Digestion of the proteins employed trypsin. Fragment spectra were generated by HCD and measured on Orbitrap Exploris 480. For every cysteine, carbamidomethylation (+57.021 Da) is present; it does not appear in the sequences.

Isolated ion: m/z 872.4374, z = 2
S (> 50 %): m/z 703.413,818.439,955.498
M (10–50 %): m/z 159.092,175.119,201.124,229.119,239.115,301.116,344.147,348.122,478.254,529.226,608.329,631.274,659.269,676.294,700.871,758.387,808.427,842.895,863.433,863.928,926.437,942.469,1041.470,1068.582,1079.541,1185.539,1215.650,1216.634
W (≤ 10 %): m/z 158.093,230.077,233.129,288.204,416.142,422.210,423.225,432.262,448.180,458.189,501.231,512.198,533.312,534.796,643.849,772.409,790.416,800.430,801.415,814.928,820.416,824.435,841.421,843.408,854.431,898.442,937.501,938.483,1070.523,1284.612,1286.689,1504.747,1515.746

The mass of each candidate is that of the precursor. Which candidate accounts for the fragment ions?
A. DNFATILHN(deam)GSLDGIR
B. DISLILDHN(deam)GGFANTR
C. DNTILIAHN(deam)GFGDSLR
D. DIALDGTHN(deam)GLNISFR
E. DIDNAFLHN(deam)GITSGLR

Pick E, DIDNAFLHN(deam)GITSGLR. Per candidate, the matched b and y ions number 6 for A, 6 for B, 4 for C, 5 for D and 23 for E.

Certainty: very high
Interpreted peaks: 955.498 (y9) | 818.439 (y8) | 703.413 (y7) | 1068.582 (y10) | 529.226 (b5) | 1215.650 (y11) | 201.124 (a2) | 175.119 (y1) | 478.254 (y9^2) | 863.928 (p-NH3^2) | 700.871 (y13^2) | 758.387 (y14^2) | 229.119 (b2) | 676.294 (b6) | 863.433 (p-H2O^2) | 608.329 (y11^2) | 1041.470 (b9) | 301.116 (internal DNA) | 659.269 (b6-NH3) | 926.437 (b8) | 344.147 (b3) | 458.189 (b4) | 1286.689 (y12) | 643.849 (y12^2) | 512.198 (b5-NH3) | 230.077 (internal DN) | 288.204 (y2) | 800.430 (y8-H2O) | 534.796 (y10^2) | 501.231 (a5) | 432.262 (y4) | 898.442 (a8) | 801.415 (y8-NH3) | 448.180 (internal DNAF) | 158.093 (y1-NH3) | 814.928 (y15^2)